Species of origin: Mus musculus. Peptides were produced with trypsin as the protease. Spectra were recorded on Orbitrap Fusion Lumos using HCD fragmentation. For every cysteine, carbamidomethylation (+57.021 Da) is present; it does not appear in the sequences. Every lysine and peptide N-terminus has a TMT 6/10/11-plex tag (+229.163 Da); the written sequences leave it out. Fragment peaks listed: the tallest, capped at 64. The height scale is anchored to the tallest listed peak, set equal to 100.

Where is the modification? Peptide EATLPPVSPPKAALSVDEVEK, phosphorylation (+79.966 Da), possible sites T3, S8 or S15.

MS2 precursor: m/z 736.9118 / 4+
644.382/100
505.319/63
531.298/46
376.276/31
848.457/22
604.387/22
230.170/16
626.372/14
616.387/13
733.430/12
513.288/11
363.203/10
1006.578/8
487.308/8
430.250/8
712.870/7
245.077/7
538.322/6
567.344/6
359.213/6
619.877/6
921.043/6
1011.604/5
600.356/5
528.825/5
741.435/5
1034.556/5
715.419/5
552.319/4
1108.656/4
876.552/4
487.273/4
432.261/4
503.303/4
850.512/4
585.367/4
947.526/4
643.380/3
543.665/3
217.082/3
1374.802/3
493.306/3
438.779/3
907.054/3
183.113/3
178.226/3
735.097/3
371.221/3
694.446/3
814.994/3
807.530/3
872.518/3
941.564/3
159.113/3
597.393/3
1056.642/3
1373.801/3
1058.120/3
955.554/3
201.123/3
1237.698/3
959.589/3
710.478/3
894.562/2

S8 bears the modification, and the peptide is EATLPPVS(ph)PPKAALSVDEVEK. b3 at 531.298, b4 at 644.382 and b5 at 741.435: consistent with S8, not with T3. Checked against y12++ at 872.518, y13++ at 921.043 and y7 at 1034.556: S8 fits, no fit for S15.

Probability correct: 0.99
Peak annotations:
int(LS-H2O)	183.113
int(LS)	201.123
int(DE-CO)	217.082
cleaved tag	230.170
int(DE)	245.077
b1	359.213
y1	376.276
b2	430.250
y2-H2O	487.308
a3	503.303
y2	505.319
b3-H2O	513.288
b3	531.298
int(PKAA)	597.393
y3	604.387
a4	616.387
b4-H2O	626.372
b4	644.382
int(PPKAA)	694.446
int(PKAAL)	710.478
y4-H2O	715.419
y4	733.430
b5	741.435
int(PPKAAL)	807.530
b12-H3PO4++	814.994
y5	848.457
b13-H3PO4++	850.512
y12++	872.518
b14-H3PO4++	907.054
y13++	921.043
y6	947.526
y14-H3PO4++	955.554
b8-H3PO4	1006.578
y7	1034.556